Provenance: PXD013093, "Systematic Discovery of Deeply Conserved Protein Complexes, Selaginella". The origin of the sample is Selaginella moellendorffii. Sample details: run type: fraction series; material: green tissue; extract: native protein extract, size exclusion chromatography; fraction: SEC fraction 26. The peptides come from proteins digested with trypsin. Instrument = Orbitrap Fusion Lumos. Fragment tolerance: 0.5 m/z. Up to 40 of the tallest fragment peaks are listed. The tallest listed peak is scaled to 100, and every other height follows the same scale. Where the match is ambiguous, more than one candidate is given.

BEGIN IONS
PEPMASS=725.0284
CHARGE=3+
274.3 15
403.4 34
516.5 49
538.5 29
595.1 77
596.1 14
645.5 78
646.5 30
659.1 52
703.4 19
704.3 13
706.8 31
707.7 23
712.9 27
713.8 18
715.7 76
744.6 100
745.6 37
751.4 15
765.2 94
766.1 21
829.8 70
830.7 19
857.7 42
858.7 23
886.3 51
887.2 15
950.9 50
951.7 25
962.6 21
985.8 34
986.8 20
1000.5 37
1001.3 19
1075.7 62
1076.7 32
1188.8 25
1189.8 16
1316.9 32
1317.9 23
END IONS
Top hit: QDMVDDEELLQLVELEVR [near certain]
Modifications: none
Theoretical neutral mass: 2172.0620 Da
Mass error: +0.6 ppm
Share of listed intensity explained: 85%
Bonds covered: 10 of 17
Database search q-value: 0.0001
Taxon: Selaginella moellendorffii
Order not fixed by the main ion series: Q1-E8
What each peak is:
y_2	274.3
y_3	403.4
y_4	516.5
b_9²⁺	538.5
b_10²⁺	595.1
y_5	645.5
y_5+i	646.5
b_11²⁺	659.1
b_12-H2O²⁺	706.8
b_12²⁺	715.7
y_6	744.6
y_6+i	745.6
b_13²⁺	765.2
b_14²⁺	829.8
y_7	857.7
y_7+i	858.7
b_15²⁺	886.3
b_16²⁺	950.9
b_8	962.6
y_8	985.8
y_8+i	986.8
b_17²⁺	1000.5
b_9	1075.7
b_9+i	1076.7
b_10	1188.8
b_10+i	1189.8
b_11	1316.9
b_11+i	1317.9